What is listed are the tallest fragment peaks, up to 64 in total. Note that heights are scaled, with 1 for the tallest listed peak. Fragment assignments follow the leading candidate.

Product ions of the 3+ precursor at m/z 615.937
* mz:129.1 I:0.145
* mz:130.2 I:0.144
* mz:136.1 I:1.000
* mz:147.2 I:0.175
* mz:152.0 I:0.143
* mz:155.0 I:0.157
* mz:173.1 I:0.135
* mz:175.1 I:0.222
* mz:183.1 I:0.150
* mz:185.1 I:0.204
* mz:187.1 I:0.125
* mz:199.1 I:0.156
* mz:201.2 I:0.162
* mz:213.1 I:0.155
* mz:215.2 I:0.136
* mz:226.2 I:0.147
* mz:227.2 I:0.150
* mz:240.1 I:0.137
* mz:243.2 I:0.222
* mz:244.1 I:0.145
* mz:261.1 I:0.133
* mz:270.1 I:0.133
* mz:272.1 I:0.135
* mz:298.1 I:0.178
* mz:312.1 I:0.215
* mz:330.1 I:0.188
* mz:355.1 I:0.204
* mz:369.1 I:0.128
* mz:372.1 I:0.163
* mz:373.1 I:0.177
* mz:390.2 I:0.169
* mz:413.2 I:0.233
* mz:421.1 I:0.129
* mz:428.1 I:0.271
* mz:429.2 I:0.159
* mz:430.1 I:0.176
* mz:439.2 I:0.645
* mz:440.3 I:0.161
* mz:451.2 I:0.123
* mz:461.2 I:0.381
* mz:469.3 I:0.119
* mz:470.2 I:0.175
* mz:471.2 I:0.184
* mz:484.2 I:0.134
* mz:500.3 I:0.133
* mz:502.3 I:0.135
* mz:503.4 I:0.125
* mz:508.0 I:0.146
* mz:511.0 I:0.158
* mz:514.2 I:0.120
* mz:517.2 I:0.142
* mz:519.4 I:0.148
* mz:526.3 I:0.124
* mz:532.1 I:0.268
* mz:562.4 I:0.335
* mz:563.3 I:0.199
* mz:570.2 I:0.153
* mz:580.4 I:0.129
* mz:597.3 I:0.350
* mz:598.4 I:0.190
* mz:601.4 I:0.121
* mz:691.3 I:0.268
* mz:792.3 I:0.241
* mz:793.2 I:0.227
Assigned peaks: 175.1 y1, 461.2 y4, 562.4 y5, 691.3 y6, 792.3 y7, 471.2 b8^2, 183.1 b2-98, 298.1 b3-98, 413.2 b4-98, 526.3 b5-98, 597.3 b6-98, 511.0 y9^2 or b4
Call: S[Phospho]LDDIAMDLTETGTQR (favoured); alternatively SLDDIAMDLT[Phospho]ETGTQR (outside chance)
Species: Mus musculus
Measured neutral mass: 1844.789 Da

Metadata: The sample originates from Mus musculus. MS instrument: Orbitrap Fusion Lumos. Fragments were measured at unit resolution, so match them within 0.5 m/z.